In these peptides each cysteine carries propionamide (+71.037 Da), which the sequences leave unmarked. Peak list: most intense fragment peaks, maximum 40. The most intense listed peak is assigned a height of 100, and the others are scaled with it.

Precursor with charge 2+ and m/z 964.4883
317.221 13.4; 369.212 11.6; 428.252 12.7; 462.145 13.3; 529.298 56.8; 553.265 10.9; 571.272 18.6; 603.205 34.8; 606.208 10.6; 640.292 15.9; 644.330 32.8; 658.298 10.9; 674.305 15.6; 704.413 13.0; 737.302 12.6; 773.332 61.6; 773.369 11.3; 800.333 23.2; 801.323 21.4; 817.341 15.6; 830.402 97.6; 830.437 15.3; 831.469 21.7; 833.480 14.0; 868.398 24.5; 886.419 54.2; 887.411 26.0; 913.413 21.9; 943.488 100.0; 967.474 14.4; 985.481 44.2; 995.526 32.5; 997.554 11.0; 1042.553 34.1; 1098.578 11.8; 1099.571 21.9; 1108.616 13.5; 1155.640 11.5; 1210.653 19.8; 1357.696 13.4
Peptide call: TPSPTSSDLAR(cit)PNAGRSGR
P(correct): 25%
Alternative assignments: TPSPTSSDLARPN(deam)AGRSGR (confidence 15%); TPSPTSSDLARPNAGR(cit)SGR (confidence 5%); other (confidence 55%)
Annotation for the first candidate:
553.265  b6-H2O
571.272  b6
640.292  b7-H2O
658.298  b7
773.332  b8
868.398  b9-H2O
886.419  b9
1042.553  y10
1155.640  y11
1357.696  y13

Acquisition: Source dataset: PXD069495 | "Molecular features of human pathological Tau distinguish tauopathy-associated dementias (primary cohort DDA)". Source species: Homo sapiens. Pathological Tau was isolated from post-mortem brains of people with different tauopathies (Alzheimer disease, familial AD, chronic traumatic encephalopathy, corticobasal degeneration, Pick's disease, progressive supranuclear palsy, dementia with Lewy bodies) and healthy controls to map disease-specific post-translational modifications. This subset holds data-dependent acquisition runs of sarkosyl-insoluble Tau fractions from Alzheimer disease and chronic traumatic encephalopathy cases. Experimental condition: material: cerebral cortex; clinical group: Alzheimer disease; extract: sarkosyl-insoluble fraction. Protein digestion was performed with trypsin. The instrument was timsTOF Pro.